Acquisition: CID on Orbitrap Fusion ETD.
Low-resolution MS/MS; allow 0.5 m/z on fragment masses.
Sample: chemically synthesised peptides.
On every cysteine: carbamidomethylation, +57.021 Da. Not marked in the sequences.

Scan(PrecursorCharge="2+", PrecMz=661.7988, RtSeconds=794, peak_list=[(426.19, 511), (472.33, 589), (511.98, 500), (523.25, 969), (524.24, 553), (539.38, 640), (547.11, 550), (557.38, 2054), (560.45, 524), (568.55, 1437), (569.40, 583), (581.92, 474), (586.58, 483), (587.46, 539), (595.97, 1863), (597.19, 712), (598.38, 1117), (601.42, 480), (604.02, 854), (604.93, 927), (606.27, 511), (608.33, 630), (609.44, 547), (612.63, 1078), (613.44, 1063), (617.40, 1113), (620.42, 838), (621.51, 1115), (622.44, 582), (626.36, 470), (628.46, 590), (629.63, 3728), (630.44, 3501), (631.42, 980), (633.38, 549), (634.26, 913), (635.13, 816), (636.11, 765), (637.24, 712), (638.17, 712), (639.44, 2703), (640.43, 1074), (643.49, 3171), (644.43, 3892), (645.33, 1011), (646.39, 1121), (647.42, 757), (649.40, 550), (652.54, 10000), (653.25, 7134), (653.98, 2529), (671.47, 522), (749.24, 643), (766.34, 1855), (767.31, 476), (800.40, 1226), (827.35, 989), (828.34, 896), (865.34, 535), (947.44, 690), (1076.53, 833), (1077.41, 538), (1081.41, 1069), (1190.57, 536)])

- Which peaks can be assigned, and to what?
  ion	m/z
y4	523.25
b5-18	539.38
b5	557.38
b10^2+	595.97
y5-18	634.26
p-18^2+	652.54
b6	671.47
y6-17	749.24
y6	766.34
y6 M+1	767.31
b7	800.40
y7	865.34
b8	947.44
b9	1076.53
b9 M+1	1077.41
y9	1081.41
b10	1190.57

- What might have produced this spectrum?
  LKSEVNEM(+15.99)ENN
Confidence: 99%
Runners-up: none found

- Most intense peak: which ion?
  Peak m/z 652.54 -> p-18^2+: the whole peptide after loss of water.